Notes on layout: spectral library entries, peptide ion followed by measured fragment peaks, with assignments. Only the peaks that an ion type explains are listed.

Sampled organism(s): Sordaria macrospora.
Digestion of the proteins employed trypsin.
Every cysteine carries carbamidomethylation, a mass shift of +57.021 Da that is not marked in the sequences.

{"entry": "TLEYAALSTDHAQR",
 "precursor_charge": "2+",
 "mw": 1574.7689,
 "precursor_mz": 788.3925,
 "peaks": [[998.5047,100,"y9"],[814.3793,99,"y7"],[927.4644,82,"y8"],[1069.5342,79,"y10"],[187.1439,69,"a2"],[511.2733,54,"y4"],[215.1388,53,"b2"],[1232.6034,46,"y11"],[344.1816,38,"b3"],[1361.6370,30,"y12"],[727.3486,24,"y6"],[631.3082,14,"b6-18"],[626.3007,11,"y5"],[374.2139,9,"y3"],[616.8048,9,"y11(2+)"],[681.3270,9,"y12(2+)"],[560.2714,8,"b5-18"],[649.3198,8,"b6"],[265.1187,8,"int. EY-28"],[346.1386,8,"int. EYA-18"],[175.1189,8,"y1"],[507.2453,7,"b4"],[364.1492,7,"int. EYA"],[293.1135,7,"int. EY"],[578.2858,7,"b5"],[535.2723,7,"y10(2+)"],[136.0758,6,"imm. Y"],[303.1771,5,"y2"],[406.1989,5,"int. LEY"],[306.1441,5,"int. YAA"],[243.1331,5,"int. LE"],[909.4541,5,"y8-18"],[796.3765,5,"y7-18"],[499.7529,5,"y9(2+)"],[235.1071,5,"int. YA"],[326.1717,5,"b3-18"],[980.4948,4,"y9-18"],[435.1867,4,"int. EYAA"],[489.2344,4,"b4-18"],[479.2487,4,"a4"],[672.3169,4,"y12-18(2+)"],[981.4725,4,"y9-17"],[797.3529,4,"y7-17"],[550.2892,4,"a5"],[744.3998,3,"b7-18"],[1051.5284,3,"y10-18"],[1052.5106,3,"y10-17"],[197.1283,3,"b2-18"]]}
Posterior probability: 99%

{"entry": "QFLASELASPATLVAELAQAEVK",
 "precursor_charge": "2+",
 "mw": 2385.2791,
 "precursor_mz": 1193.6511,
 "peaks": [[1439.8092,100,"y14"],[1526.8503,34,"y15"],[443.2294,29,"b4-17"],[389.2182,25,"b3"],[372.1900,25,"b3-17"],[958.5107,23,"y9"],[1597.8516,20,"y16"],[276.1339,18,"b2"],[645.3522,17,"y6"],[1710.9265,15,"y17"],[659.3104,14,"b6-17"],[446.2584,11,"y4"],[1057.5732,11,"y10"],[1927.0133,10,"y19"],[676.3268,9,"b6"],[1839.9852,9,"y18"],[758.4318,7,"y7"],[658.3126,7,"b6-18"],[442.2470,6,"b4-18"],[843.4309,6,"b8-17"],[248.1396,6,"a2"],[1998.0531,5,"y20"],[772.3861,5,"b7-17"],[529.2697,5,"b5-18"],[1185.1296,5,"precursor-17(2+)"],[1580.8372,5,"y16-17"],[574.3163,4,"y5"],[929.4716,4,"b9-18"],[371.2086,4,"b3-18"],[530.2617,4,"b5-17"],[200.1032,3,"int. AQ"],[261.1594,3,"int. FL"]]}
Posterior probability: 99%

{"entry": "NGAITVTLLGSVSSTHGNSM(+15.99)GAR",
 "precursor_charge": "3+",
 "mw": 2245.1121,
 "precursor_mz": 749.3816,
 "peaks": [[243.1088,100,"b3"],[1363.6021,54,"y14"],[1120.4822,51,"y11"],[172.0716,38,"b2"],[1299.6042,34,"y14-64"],[682.3046,30,"y14(2+)"],[845.9146,27,"y17(2+)"],[738.8455,26,"y15(2+)"],[1056.4839,24,"y11-64"],[845.3683,22,"y8"],[945.9717,22,"y19(2+)"],[708.3090,21,"y7"],[1476.6941,19,"y15"],[226.0822,17,"b3-17"],[215.1142,16,"a3"],[1219.5466,14,"y12"],[1033.4489,14,"y10"],[1412.6921,14,"y15-64"],[1306.5798,13,"y13"],[215.1392,11,"int. IT"],[813.9152,11,"y17-64(2+)"],[644.3126,11,"y7-64"],[781.3696,10,"y8-64"],[302.1716,10,"int. TVT"],[650.3071,10,"y14-64(2+)"],[795.3890,10,"y16(2+)"],[356.1929,10,"b4"],[913.9694,10,"y19-64(2+)"],[895.4411,9,"y18(2+)"],[415.2555,9,"int. ITVT"],[1002.5118,9,"y20(2+)"],[1242.5862,8,"y13-64"],[706.8443,8,"y15-64(2+)"],[284.1606,8,"int. TVT-18"],[439.2306,7,"b5-18"],[187.1446,7,"int. IT-28"],[1155.5483,7,"y12-64"],[201.1238,7,"int. TV"],[969.4497,6,"y10-64"],[653.7930,6,"y13(2+)"],[225.0983,5,"b3-18"],[173.1293,5,"int. TV-28"],[326.1447,4,"y6(2+)"],[175.1194,4,"y1"],[538.2996,4,"b6-18"],[673.2996,4,"y14-18(2+)"],[863.4442,4,"y18-64(2+)"],[1345.5901,4,"y14-18"],[763.3855,4,"y16-64(2+)"]]}
Posterior probability: 99%

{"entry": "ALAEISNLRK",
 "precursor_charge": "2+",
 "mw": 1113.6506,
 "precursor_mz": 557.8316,
 "peaks": [[157.1331,100,"a2"],[930.5330,90,"y8"],[185.1278,88,"b2"],[617.3698,76,"y5"],[730.4570,63,"y6"],[859.4979,49,"y7"],[86.0966,44,"imm. L/I"],[256.1651,28,"b3"],[201.0864,27,"int. AE"],[465.7717,21,"y8(2+)"],[385.2074,20,"b4"],[530.3383,11,"y4"],[314.1702,11,"int. LAE"],[173.0914,9,"int. AE-28"],[522.3158,8,"y9(2+)"],[357.2113,8,"a4"],[430.2512,7,"y7(2+)"],[365.7313,7,"y6(2+)"],[600.3414,4,"y5-17"],[303.2129,4,"y2"],[421.2449,4,"y7-18(2+)"],[147.1125,4,"y1"],[416.2953,3,"y3"],[84.0809,3,"imm. K-17"],[913.5028,3,"y8-17"],[841.4867,2,"y7-18"],[842.4690,2,"y7-17"],[968.5493,2,"b9"],[471.2648,2,"int. SNLR"],[912.5321,2,"y8-18"],[129.1019,1,"y1-18"],[130.0860,1,"y1-17"]]}
Posterior probability: 99%

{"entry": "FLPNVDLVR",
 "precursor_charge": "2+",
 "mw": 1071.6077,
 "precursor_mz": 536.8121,
 "peaks": [[86.0969,100,"imm. L/I"],[812.4641,67,"y7"],[120.0810,62,"imm. F"],[233.1642,46,"a2"],[715.4055,38,"y6"],[406.7352,25,"y7(2+)"],[601.3632,22,"y5"],[212.1037,19,"int. PN"],[502.2982,18,"y4"],[387.2700,16,"y3"],[175.1200,14,"y1"],[261.1604,10,"b2"],[698.3748,4,"y6-17"],[311.1710,3,"int. PNV"],[184.1081,3,"int. PN-28"],[87.0559,2,"imm. N"]]}
Posterior probability: 99%

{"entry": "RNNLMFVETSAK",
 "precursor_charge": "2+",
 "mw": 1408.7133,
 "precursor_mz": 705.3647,
 "peaks": [[1004.4967,100,"b8"],[776.3875,85,"b6"],[875.4537,68,"b7"],[147.1130,66,"y1"],[129.1021,56,"y1-18"],[406.2295,51,"y4"],[1263.6141,50,"b11"],[629.3197,49,"b5"],[305.1818,43,"y3"],[1192.5723,43,"b10"],[1235.6254,42,"a11"],[218.1495,42,"y2"],[130.0865,31,"y1-17"],[1105.5465,30,"b9"],[847.4607,28,"a7"],[120.0807,25,"imm. F"],[535.2719,24,"y5"],[976.4983,20,"a8"],[1164.5891,18,"a10"],[1174.5623,17,"b10-18"],[781.4120,11,"y7"],[498.2799,11,"b4"],[1087.5245,11,"b9-18"],[634.3394,10,"y6"],[987.4757,10,"b8-17"],[200.1388,10,"y2-18"],[1253.6145,10,"y11"],[748.3933,9,"a6"],[438.2314,9,"b7(2+)"],[759.3593,9,"b6-17"],[912.4519,8,"y8"],[388.6979,7,"b6(2+)"],[696.8491,7,"precursor-17(2+)"],[102.0553,7,"imm. E"],[517.2585,6,"y5-18"],[229.1182,6,"int. VE"],[201.1236,6,"y2-17"],[601.3276,5,"a5"],[502.7542,4,"b8(2+)"],[858.4308,4,"b7-17"],[388.2195,4,"y4-18"],[1245.5986,4,"b11-18"]]}
Posterior probability: 99%